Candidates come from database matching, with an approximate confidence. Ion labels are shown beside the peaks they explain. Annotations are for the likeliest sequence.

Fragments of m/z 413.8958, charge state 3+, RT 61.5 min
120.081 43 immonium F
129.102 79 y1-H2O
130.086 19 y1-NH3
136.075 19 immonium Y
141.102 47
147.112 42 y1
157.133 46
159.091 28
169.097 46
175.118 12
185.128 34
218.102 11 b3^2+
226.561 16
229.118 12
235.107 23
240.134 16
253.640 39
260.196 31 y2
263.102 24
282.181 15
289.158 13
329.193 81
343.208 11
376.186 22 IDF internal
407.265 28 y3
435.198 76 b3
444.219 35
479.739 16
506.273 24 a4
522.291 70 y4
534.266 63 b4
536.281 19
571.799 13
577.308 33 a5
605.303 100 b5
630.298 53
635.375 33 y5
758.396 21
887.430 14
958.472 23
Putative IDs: {"YRDVAIDFLK": "confident, 99%"}
PTMs: none
Calculated monoisotopic mass: 1238.6659 Da
Mass error: -0.3 ppm
Intensity explained: 51%
Bonds covered: 7 of 9
Protein: ABC-type sugar transport system, periplasmic component (Ferpe_1216, H9UCR1)
Position in protein: 309-318
Neutral mass: 1238.666 Da
Stretches of unproven order: Y1-D3

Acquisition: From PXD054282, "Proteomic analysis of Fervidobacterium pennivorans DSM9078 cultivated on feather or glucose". Species of origin: Fervidobacterium pennivorans DSM 9078. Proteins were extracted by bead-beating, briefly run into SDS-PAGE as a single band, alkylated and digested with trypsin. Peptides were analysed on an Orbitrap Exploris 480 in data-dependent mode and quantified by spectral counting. Experimental condition: strain: DSM 9078; genome: CP003260. The protein sample was treated with trypsin for digestion. Spectra from Orbitrap Exploris 480.